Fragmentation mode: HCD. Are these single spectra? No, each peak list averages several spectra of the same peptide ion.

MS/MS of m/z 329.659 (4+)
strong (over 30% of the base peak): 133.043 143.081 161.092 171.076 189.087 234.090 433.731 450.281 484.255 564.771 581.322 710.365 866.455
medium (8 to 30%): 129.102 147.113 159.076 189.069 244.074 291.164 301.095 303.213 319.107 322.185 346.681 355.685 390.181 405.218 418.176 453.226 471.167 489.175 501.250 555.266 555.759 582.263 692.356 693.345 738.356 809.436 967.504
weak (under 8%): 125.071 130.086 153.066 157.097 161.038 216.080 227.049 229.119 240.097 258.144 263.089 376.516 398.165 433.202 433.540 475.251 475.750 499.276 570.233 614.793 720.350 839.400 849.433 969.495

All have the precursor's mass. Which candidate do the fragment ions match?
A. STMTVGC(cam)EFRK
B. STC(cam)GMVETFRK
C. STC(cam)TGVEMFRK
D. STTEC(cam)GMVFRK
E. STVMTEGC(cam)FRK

It's C: STC(cam)TGVEMFRK. How many b and y ions does each candidate match? 6 for A, 8 for B, 16 for C, 6 for D and 6 for E.

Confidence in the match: very high, 99%
Ion assignments: 129.102: y(1)-H2O, 130.086: y(1)-NH3, 133.043: Imm-C(cam), 147.113: y(1), 157.097: int GV, 159.076: int TG, 161.092: a(2), 171.076: b(2)-H2O, 189.087: b(2), 229.119: int VE, 258.144: int TGV, 291.164: y(4)^2, 301.095: int C(cam)TG-H2O, 303.213: y(2), 319.107: int C(cam)TG, 346.681: y(5)-H2O^2, 355.685: y(5)^2, 376.516: y(9)^3, 405.218: y(6)^2, 418.176: int C(cam)TGV, 433.731: y(7)^2, 450.281: y(3), 475.251: y(8)-H2O^2, 475.750: y(8)-H2O^2 iso1, 484.255: y(8)^2, 489.175: b(5)-H2O, 555.266: y(9)-H2O^2, 555.759: y(9)-NH3^2, 581.322: y(4), 614.793: y(10)^2, 692.356: y(5)-H2O, 710.365: y(5), 809.436: y(6), 849.433: y(7)-NH3, 866.455: y(7), 967.504: y(8)